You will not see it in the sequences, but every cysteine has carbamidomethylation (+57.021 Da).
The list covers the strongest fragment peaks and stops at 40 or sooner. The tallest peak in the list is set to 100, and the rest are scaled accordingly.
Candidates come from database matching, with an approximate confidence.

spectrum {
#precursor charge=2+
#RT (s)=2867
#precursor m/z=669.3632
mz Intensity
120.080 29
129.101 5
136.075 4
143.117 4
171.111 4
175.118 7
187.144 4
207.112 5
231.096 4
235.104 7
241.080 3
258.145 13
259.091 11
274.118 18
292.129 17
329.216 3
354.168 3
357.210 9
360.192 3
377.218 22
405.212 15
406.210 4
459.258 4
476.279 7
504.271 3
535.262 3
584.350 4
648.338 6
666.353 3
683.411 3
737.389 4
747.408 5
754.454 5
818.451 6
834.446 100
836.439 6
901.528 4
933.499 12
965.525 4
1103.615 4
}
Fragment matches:
* 175.118 = y1
* 666.353 = y6
* 737.389 = y7
* 834.446 = y8
* 933.499 = y9
* 1103.615 = y11
* 235.104 = b2
* 292.129 = b3
* 405.212 = b4
* 504.271 = b5
* 648.338 = y6-H2O
* 360.192 = y7-H2O++
* 274.118 = b3-H2O
* 207.112 = a2
* 377.218 = a4
* 143.117 = int. GL-CO
* 171.111 = int. GL
* 258.145 = int. SGL
* 357.210 = int. SGLV
* 120.080 = immonium F
Assignment: FSGLVPASFGSLR [99%]
Elemental formula: C62H96N16O17; Theoretical neutral mass: 1336.7139 Da; Matched intensity: 75%; Bonds covered: 7 of 12; Observed mass: 1336.712 Da

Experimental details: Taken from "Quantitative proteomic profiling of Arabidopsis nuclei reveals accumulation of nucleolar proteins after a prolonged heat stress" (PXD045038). Source organism: Arabidopsis thaliana. Sample conditions: strain: Col-0; material: seedling nuclei; time: 15-day-old seedlings; medium: MS medium with 1% sucrose; extract: nuclear protein extract. Digested with trypsin. MS used: Q Exactive Plus.